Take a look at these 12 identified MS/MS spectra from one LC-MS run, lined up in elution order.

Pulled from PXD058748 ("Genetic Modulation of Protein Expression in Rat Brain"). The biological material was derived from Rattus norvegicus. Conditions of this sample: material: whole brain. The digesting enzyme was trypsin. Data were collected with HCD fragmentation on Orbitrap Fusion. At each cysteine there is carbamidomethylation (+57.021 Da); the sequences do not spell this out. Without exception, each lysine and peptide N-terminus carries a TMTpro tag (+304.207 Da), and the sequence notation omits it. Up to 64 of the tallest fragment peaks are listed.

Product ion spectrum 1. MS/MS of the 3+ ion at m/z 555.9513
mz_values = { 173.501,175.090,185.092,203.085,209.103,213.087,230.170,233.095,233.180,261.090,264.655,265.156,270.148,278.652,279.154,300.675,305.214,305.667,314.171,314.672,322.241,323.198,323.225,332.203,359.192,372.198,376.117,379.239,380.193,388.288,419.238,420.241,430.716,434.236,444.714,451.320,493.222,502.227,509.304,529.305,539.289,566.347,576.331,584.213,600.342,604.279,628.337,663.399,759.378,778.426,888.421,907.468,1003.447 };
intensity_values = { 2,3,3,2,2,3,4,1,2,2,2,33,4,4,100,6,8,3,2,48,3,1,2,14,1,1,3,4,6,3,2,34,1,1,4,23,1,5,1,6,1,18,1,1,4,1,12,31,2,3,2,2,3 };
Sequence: DHAMEDPDK (confidence 0.99)
Calculated mass: 1664.8325 Da | Intensity explained: 82% | Measured neutral mass: 1664.832 Da
Ions assigned:
ion	m/z
int(AM-CO)	175.090
int(DP-CO)	185.092
int(AM)	203.085
int(HA)	209.103
int(DP)	213.087
int(ME-CO)	233.095
int(ME)	261.090
b_2-H2O++	270.148
b_2++	279.154
whole tag	305.214
b_3-H2O++	305.667
b_3++	314.672
y_3-H2O++	323.198
y_3++	332.203
int(MED)	376.117
b_4++	380.193
b_1+	420.241
b_5++	444.714
y_1+	451.320
b_6-H2O++	493.222
b_6++	502.227
a_2+	529.305
b_2-H2O+	539.289
y_2+	566.347
a_3+	600.342
b_3+	628.337
y_3+	663.399
b_4+	759.378
y_4+	778.426
b_5+	888.421
y_5+	907.468
b_6+	1003.447

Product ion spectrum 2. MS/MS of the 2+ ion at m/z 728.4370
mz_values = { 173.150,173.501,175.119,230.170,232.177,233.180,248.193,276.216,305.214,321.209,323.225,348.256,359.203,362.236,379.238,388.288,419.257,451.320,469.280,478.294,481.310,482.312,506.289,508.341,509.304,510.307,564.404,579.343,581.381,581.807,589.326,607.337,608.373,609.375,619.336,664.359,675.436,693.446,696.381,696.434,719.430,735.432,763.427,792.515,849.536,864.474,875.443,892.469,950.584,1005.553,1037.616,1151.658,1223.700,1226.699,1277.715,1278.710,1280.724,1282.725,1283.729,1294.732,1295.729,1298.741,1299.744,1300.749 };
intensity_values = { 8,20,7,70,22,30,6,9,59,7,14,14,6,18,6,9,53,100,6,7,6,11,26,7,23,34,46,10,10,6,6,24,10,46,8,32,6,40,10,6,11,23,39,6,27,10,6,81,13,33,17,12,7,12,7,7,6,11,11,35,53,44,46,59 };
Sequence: NSTGVEIK (confidence 0.99)
Calculated mass: 1454.8590 Da | Intensity explained: 50% | Measured neutral mass: 1454.859 Da
Ions assigned:
ion	m/z
whole tag	305.214
b_1+	419.257
y_1+	451.320
a_2+	478.294
b_2+	506.289
y_7-H2O++	510.307
y_2+	564.404
a_3+	579.343
b_3-H2O+	589.326
b_3+	607.337
b_4+	664.359
y_3-H2O+	675.436
y_3+	693.446
p-H2O++	719.430
a_5+	735.432
b_5+	763.427
y_4+	792.515
y_5+	849.536
a_6+	864.474
b_6-NH3+	875.443
b_6+	892.469
y_6+	950.584
b_7+	1005.553
y_7+	1037.616

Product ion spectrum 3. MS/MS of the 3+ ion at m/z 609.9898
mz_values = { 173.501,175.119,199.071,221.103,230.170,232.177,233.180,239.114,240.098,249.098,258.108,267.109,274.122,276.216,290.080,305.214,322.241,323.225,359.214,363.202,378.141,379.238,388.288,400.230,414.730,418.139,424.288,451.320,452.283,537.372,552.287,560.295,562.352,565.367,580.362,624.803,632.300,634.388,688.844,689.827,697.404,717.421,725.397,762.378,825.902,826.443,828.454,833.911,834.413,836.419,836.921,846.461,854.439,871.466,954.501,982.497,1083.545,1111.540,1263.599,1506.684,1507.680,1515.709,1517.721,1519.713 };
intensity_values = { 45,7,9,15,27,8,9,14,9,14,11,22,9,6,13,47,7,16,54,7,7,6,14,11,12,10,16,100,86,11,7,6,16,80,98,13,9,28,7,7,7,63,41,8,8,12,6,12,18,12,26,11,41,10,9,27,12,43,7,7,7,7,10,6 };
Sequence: FICEQEHEK (confidence 0.99)
Calculated mass: 1826.9482 Da | Intensity explained: 72% | Measured neutral mass: 1826.948 Da
Ions assigned:
ion	m/z
int(EH-CO)	239.114
int(EQ-H2O)	240.098
int(EH-H2O)	249.098
int(EQ)	258.108
int(EH)	267.109
int(IC)	274.122
int(CE)	290.080
whole tag	305.214
y_3++	359.214
y_4-H2O++	414.730
int(CEQ)	418.139
a_1+	424.288
y_1+	451.320
b_1+	452.283
a_2+	537.372
y_6++	552.287
y_2-H2O+	562.352
b_2+	565.367
y_2+	580.362
b_7++	624.803
y_7++	632.300
y_8++	688.844
a_3+	697.404
y_3+	717.421
b_3+	725.397
a_4+	826.443
y_4-H2O+	828.454
y_4+	846.461
b_4+	854.439
a_5+	954.501
b_5+	982.497
a_6+	1083.545
b_6+	1111.540
y_7+	1263.599

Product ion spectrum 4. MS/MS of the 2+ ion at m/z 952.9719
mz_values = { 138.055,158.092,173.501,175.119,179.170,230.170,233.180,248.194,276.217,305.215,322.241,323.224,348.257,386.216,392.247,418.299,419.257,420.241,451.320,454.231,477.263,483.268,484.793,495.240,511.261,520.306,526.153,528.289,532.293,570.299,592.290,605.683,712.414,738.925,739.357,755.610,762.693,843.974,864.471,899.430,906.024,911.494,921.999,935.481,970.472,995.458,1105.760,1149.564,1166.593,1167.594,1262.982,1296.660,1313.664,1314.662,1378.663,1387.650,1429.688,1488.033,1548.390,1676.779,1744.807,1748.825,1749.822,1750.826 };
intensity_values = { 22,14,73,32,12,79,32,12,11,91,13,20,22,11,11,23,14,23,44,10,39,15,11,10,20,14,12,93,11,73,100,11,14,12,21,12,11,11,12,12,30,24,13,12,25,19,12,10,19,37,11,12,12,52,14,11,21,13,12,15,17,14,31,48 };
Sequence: GDDFPVANGAEPAGQR (confidence 0.90)
Calculated mass: 1903.9349 Da | Intensity explained: 32% | Measured neutral mass: 1903.929 Da
Ions assigned:
ion	m/z
y_1-NH3+	158.092
y_1+	175.119
whole tag	305.215
b_2+	477.263
y_5-NH3+	511.261
y_5+	528.289
b_3+	592.290
b_4+	739.357
y_9+	899.430
b_6+	935.481
y_10+	970.472
y_12-NH3+	1149.564
y_12+	1166.593
y_13+	1313.664

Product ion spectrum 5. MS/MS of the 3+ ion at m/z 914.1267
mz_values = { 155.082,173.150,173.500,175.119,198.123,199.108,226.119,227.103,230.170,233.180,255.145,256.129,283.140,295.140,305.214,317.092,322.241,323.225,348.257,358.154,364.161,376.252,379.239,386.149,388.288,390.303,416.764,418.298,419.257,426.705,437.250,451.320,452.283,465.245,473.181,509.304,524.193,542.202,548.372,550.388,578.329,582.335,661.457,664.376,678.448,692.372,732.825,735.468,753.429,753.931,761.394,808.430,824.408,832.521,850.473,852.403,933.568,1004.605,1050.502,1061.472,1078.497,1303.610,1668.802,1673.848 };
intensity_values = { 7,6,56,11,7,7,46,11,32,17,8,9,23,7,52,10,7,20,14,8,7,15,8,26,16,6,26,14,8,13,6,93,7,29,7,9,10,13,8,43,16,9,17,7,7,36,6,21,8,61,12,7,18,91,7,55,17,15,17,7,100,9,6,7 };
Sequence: CLNCPEPQCSSVATPGQVK (confidence 0.99)
Calculated mass: 2739.3639 Da | Intensity explained: 63% | Measured neutral mass: 2739.358 Da
Ions assigned:
ion	m/z
int(PG)	155.082
int(PQ-CO)	198.123
int(TP)	199.108
int(PQ)	226.119
int(PE)	227.103
int(TPG)	256.129
int(PGQ)	283.140
whole tag	305.214
int(PQC)	386.149
y_5++	416.764
a_1+	437.250
y_1+	451.320
b_1+	465.245
int(PQCS)	473.181
y_2+	550.388
b_2+	578.329
a_3+	664.376
y_3+	678.448
b_3+	692.372
y_4+	735.468
a_4+	824.408
y_5+	832.521
b_4+	852.403
y_6+	933.568
y_7+	1004.605
a_6+	1050.502
b_6-NH3+	1061.472
b_6+	1078.497
b_8+	1303.610

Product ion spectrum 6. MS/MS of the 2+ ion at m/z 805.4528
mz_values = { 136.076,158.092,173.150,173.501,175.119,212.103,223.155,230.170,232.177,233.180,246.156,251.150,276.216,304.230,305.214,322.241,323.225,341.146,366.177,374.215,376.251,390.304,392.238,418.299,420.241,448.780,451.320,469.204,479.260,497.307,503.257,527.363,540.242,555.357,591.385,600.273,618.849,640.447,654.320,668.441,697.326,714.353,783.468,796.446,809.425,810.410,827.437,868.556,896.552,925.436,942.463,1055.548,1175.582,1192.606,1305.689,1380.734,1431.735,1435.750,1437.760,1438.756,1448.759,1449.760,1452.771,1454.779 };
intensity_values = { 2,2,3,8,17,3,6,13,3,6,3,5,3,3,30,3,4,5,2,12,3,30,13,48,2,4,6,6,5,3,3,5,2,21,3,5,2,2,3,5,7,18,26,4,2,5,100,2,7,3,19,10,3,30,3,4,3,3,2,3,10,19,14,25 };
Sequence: IHIDLPNEQAR (confidence 0.99)
Calculated mass: 1608.8908 Da | Intensity explained: 74% | Measured neutral mass: 1608.891 Da
Ions assigned:
ion	m/z
y_1-NH3+	158.092
y_1+	175.119
int(PN)	212.103
int(HI-CO)	223.155
y_2+	246.156
int(HI)	251.150
whole tag	305.214
int(PNE)	341.146
int(HID)	366.177
y_3+	374.215
a_1+	390.304
b_1+	418.299
b_5++	448.780
int(PNEQ)	469.204
int(HIDL)	479.260
b_6++	497.307
y_4+	503.257
a_2+	527.363
int(PNEQA)	540.242
b_2+	555.357
y_5-NH3+	600.273
b_8++	618.849
a_3+	640.447
b_3+	668.441
y_6-NH3+	697.326
y_6+	714.353
b_4+	783.468
p-H2O++	796.446
y_7-H2O+	809.425
y_7-NH3+	810.410
y_7+	827.437
a_5+	868.556
b_5+	896.552
y_8-NH3+	925.436
y_8+	942.463
y_9+	1055.548
y_10-NH3+	1175.582
y_10+	1192.606

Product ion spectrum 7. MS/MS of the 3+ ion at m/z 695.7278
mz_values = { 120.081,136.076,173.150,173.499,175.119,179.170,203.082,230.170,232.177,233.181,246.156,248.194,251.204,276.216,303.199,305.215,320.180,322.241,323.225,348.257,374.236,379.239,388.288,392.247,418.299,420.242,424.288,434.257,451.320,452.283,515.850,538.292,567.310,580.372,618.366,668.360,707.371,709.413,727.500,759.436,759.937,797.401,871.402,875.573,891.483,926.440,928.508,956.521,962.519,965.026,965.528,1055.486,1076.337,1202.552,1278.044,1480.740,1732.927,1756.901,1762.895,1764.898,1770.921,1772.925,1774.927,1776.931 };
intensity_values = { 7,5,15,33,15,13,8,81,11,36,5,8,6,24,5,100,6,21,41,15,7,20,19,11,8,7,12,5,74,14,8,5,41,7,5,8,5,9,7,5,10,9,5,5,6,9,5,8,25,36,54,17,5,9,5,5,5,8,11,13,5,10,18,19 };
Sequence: FDTEEEFKK (confidence 0.99)
Calculated mass: 2084.1612 Da | Intensity explained: 32% | Measured neutral mass: 2084.162 Da
Ions assigned:
ion	m/z
imm(F)	120.081
whole tag	305.215
a_1+	424.288
y_1+	451.320
b_1+	452.283
y_3++	515.850
b_2+	567.310
y_4++	580.372
b_3+	668.360
y_6++	709.413
y_7++	759.937
b_4+	797.401
b_5+	926.440
b_6+	1055.486
b_7+	1202.552

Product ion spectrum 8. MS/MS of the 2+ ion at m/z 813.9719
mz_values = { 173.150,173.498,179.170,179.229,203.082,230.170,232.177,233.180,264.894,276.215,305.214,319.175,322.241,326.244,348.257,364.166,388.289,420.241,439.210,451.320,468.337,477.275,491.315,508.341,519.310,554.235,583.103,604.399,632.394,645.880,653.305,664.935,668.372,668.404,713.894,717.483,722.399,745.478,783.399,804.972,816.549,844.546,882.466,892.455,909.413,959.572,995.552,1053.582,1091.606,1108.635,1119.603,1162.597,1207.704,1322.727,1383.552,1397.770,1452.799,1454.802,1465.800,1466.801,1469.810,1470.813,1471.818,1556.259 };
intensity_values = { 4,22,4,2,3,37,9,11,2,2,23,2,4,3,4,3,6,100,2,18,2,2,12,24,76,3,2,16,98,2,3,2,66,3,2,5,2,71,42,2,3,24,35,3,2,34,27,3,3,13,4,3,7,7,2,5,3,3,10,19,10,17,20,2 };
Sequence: DVIIVDCGK (confidence 0.99)
Calculated mass: 1625.9308 Da | Intensity explained: 74% | Measured neutral mass: 1625.929 Da
Ions assigned:
ion	m/z
whole tag	305.214
int(VII)	326.244
b_1+	420.241
y_1+	451.320
a_2+	491.315
y_2+	508.341
b_2+	519.310
a_3+	604.399
b_3+	632.394
y_3+	668.372
a_4+	717.483
b_4+	745.478
y_4+	783.399
p-H2O++	804.972
a_5+	816.549
b_5+	844.546
y_5+	882.466
b_6+	959.572
y_6+	995.552
y_7-NH3+	1091.606
y_7+	1108.635
b_7+	1119.603
y_8+	1207.704

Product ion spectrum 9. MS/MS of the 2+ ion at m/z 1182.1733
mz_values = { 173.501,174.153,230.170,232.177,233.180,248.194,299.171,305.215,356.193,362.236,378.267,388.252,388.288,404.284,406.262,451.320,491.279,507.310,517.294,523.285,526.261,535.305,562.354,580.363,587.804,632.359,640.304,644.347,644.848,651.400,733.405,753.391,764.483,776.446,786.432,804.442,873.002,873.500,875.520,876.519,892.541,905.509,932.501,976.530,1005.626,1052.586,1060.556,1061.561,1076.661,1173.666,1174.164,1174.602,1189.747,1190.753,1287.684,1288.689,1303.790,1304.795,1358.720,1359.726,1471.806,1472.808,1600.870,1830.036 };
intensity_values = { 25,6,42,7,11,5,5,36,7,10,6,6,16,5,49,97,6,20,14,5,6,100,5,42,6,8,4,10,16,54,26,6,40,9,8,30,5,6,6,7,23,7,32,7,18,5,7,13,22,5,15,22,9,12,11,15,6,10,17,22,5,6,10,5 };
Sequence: TEPTAQQNLALQLAEK (confidence 0.99)
Calculated mass: 2362.3353 Da | Intensity explained: 75% | Measured neutral mass: 2362.332 Da
Ions assigned:
ion	m/z
int(NLA)	299.171
whole tag	305.215
int(QNL)	356.193
a_1+	378.267
b_1+	406.262
y_1+	451.320
a_2+	507.310
b_2-H2O+	517.294
int(PTAQQ)	526.261
b_2+	535.305
y_2-H2O+	562.354
y_2+	580.363
b_3+	632.359
int(PTAQQN)	640.304
y_3+	651.400
b_4+	733.405
y_4+	764.483
a_5+	776.446
b_5-H2O+	786.432
b_5+	804.442
y_5-NH3+	875.520
y_5+	892.541
b_6+	932.501
y_6+	1005.626
b_7+	1060.556
y_7+	1076.661
p-NH3++	1173.666
b_8+	1174.602
y_8+	1189.747
y_8+ M+1	1190.753
b_9+	1287.684
b_9+ M+1	1288.689
y_9+	1303.790
b_10+	1358.720
b_10+ M+1	1359.726
b_11+	1471.806
b_11+ M+1	1472.808

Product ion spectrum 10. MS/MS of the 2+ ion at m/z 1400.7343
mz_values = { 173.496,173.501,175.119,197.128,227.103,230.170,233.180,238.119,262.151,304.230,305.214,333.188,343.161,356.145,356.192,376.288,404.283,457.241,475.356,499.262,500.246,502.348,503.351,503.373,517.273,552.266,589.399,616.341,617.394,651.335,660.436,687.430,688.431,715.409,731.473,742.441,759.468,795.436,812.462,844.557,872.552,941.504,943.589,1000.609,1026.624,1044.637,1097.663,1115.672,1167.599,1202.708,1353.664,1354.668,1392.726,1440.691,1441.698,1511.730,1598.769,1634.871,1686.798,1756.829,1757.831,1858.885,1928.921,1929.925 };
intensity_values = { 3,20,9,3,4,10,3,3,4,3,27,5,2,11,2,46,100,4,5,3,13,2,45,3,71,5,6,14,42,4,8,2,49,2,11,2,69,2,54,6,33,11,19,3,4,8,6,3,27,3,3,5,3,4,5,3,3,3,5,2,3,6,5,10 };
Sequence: VVNAAIATASSASGEPEEPVVPSASR (confidence 0.99)
Calculated mass: 2799.4575 Da | Intensity explained: 91% | Measured neutral mass: 2799.454 Da
Ions assigned:
ion	m/z
y_1+	175.119
int(PV)	197.128
int(EP)	227.103
y_2+	262.151
whole tag	305.214
y_3+	333.188
int(PSAS)	343.161
int(EPE)	356.145
int(VNAA)	356.192
a_1+	376.288
b_1+	404.283
a_2+	475.356
y_5-H2O+	499.262
y_5-NH3+	500.246
b_2+	503.351
y_5+	517.273
int(PEEPV)	552.266
a_3+	589.399
y_6+	616.341
b_3+	617.394
int(PEEPVV)	651.335
a_4+	660.436
b_4+	688.431
y_7+	715.409
a_5+	731.473
b_5-NH3+	742.441
b_5+	759.468
y_8-NH3+	795.436
y_8+	812.462
a_6+	844.557
b_6+	872.552
y_9+	941.504
b_7+	943.589
b_8-H2O+	1026.624
b_8+	1044.637
b_9-H2O+	1097.663
b_9+	1115.672
y_11+	1167.599
b_10+	1202.708
y_13+	1353.664
y_13+ M+1	1354.668
y_14+	1440.691
y_14+ M+1	1441.698
y_15+	1511.730
y_16+	1598.769
y_18+	1756.829
y_18+ M+1	1757.831
y_20+	1928.921
y_20+ M+1	1929.925

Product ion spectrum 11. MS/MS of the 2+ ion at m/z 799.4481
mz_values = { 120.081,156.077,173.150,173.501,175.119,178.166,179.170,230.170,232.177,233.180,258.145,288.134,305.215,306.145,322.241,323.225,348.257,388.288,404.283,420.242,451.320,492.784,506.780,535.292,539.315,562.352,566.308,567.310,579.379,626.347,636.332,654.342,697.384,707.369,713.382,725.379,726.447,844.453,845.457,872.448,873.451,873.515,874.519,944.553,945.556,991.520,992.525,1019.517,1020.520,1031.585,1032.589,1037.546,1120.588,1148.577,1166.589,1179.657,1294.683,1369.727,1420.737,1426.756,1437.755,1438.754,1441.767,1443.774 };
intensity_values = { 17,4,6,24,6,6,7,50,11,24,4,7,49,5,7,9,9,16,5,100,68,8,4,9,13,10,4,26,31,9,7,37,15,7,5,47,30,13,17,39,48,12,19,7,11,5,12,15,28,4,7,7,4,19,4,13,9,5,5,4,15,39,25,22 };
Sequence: DFSAFFQK (confidence 0.99)
Calculated mass: 1596.8797 Da | Intensity explained: 52% | Measured neutral mass: 1596.882 Da
Ions assigned:
ion	m/z
imm(F)	120.081
int(FSA-H2O)	288.134
whole tag	305.215
int(FSA)	306.145
b_1+	420.242
y_1+	451.320
a_2+	539.315
y_2-NH3+	562.352
b_2+	567.310
y_2+	579.379
a_3+	626.347
b_3-H2O+	636.332
b_3+	654.342
a_4+	697.384
b_4-H2O+	707.369
b_4+	725.379
y_3+	726.447
a_5+	844.453
b_5+	872.448
y_4+	873.515
y_5+	944.553
a_6+	991.520
b_6+	1019.517
y_6+	1031.585

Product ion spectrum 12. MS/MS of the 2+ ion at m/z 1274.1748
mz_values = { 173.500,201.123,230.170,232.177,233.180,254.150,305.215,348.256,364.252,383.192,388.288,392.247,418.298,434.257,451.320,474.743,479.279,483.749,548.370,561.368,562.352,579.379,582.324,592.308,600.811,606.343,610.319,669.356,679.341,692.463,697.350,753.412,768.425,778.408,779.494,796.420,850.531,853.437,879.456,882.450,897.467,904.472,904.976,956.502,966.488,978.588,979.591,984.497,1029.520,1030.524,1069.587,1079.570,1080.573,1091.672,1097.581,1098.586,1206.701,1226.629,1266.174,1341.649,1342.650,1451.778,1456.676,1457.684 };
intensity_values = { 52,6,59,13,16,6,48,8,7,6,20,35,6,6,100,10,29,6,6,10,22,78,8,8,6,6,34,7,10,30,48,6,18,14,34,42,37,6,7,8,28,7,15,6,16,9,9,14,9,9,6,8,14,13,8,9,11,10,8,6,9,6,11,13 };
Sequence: SSMSVTSLEDDLQASIQK (confidence 0.99)
Calculated mass: 2546.3395 Da | Intensity explained: 72% | Measured neutral mass: 2546.335 Da
Ions assigned:
ion	m/z
int(VT)	201.123
whole tag	305.215
a_1+	364.252
b_1+	392.247
y_1+	451.320
b_2+	479.279
y_2-H2O+	561.368
y_2-NH3+	562.352
y_2+	579.379
a_3+	582.324
b_3-H2O+	592.308
b_3+	610.319
a_4+	669.356
b_4-H2O+	679.341
y_3+	692.463
b_4+	697.350
a_5+	768.425
b_5-H2O+	778.408
y_4+	779.494
b_5+	796.420
y_5+	850.531
b_6-H2O+	879.456
b_6+	897.467
a_7+	956.502
b_7-H2O+	966.488
y_6+	978.588
y_6+ M+1	979.591
b_7+	984.497
a_8+	1069.587
b_8-H2O+	1079.570
y_7+	1091.672
b_8+	1097.581
b_8+ M+1	1098.586
y_8+	1206.701
b_9+	1226.629
b_10+	1341.649
b_10+ M+1	1342.650
b_11+	1456.676
b_11+ M+1	1457.684